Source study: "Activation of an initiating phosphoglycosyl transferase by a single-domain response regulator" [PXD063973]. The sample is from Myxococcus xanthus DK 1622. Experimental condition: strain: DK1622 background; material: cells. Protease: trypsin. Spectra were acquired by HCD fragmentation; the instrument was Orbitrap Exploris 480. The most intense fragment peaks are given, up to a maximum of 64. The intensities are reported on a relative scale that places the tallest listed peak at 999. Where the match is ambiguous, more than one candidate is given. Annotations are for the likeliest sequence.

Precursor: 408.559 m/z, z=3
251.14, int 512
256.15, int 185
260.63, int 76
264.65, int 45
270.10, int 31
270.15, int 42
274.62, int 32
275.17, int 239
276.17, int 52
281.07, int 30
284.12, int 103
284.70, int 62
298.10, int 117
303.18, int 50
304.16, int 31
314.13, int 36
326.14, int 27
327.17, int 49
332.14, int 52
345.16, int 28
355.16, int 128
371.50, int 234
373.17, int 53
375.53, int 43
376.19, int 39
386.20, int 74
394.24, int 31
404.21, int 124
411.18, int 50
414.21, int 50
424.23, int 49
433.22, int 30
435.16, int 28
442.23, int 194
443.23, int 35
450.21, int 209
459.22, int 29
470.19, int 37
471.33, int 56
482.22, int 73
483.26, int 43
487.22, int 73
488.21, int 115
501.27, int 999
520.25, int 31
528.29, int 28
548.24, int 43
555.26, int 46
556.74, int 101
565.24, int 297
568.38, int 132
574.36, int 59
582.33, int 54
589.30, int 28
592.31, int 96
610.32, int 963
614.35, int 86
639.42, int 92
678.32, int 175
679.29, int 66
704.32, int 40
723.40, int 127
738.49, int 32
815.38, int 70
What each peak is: 275.17 (y3 +GAK) | 404.21 (y4 +E) | 501.27 (y5 +P) | 251.14 (y5²⁺) | 614.35 (y6 +L) | 442.23 (b4) | 270.15 (b5²⁺ +P) | 610.32 (b6 +A) | 723.40 (b7 +L) | 386.20 (y4-H2O) | 483.26 (y5-H2O) | 592.31 (b6-H2O) | 582.33 (a6) | 284.12 (int PEG) | 314.13 (int PES) | 482.22 (int PESPA)
Best hit: KPESPALPEGAK
ID confidence: near certain
Molecular formula: C54H90N14O18
Theoretical neutral mass: 1222.6558 Da
Intensity explained: 53%
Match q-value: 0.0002
Organism: Myxococcus xanthus
Observed mass: 1222.655 Da
Termini: one end was not made by the enzyme